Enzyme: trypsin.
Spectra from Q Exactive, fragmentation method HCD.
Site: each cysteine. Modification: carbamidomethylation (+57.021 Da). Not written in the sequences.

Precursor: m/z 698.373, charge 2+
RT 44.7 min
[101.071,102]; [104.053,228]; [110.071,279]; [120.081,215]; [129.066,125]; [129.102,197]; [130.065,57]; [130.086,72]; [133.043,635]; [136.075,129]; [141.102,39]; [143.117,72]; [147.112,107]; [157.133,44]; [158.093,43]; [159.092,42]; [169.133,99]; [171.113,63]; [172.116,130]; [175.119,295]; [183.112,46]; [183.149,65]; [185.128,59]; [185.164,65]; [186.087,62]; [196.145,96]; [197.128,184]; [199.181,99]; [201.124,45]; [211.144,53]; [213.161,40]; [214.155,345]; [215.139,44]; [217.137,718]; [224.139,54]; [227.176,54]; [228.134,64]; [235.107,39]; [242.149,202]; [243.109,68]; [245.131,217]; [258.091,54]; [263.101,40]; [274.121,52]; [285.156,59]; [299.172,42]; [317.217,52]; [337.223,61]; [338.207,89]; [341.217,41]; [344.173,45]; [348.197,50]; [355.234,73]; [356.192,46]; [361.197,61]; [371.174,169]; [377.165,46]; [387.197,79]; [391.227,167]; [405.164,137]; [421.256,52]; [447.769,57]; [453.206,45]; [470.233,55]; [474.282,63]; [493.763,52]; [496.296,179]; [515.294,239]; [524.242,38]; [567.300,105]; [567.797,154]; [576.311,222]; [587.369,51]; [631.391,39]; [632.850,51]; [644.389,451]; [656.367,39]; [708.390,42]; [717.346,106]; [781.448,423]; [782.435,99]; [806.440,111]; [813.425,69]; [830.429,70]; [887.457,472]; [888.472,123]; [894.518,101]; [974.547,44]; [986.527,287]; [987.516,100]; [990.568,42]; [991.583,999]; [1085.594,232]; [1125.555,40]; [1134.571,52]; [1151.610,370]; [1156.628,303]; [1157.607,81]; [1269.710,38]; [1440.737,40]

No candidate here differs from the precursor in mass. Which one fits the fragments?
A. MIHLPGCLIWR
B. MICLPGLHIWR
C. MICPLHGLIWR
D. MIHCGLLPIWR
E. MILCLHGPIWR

(C)
b and y ion matches: 8 for A, 12 for B, 16 for C, 7 for D and 7 for E.

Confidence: 99%
Assigned peaks: 104.05 -> M immonium, 110.07 -> H immonium, 133.04 -> C(cam) immonium, 143.12 -> GL-CO internal, 158.09 -> y1-NH3, 159.09 -> W immonium, 171.11 -> GL internal, 175.12 -> y1, 183.15 -> PL-CO internal, 199.18 -> LI-CO internal, 211.14 -> PL internal, 217.14 -> a2, 227.18 -> LI internal, 245.13 -> b2, 258.09 -> CP internal, 274.12 -> IC internal, 344.17 -> y2-NH3, 361.20 -> y2, 371.17 -> ICP internal, 377.17 -> a3, 391.23 -> y6(2+), 405.16 -> b3, 421.26 -> LHGL internal, 447.77 -> y7(2+), 474.28 -> y3, 496.30 -> y8(2+), 567.80 -> y9-NH3(2+), 576.31 -> y9(2+), 587.37 -> y4, 631.39 -> PLHGLI internal, 632.85 -> y10(2+), 644.39 -> y5, 781.45 -> y6, 894.52 -> y7, 974.55 -> y8-NH3, 991.58 -> y8, 1134.57 -> y9-NH3, 1151.61 -> y9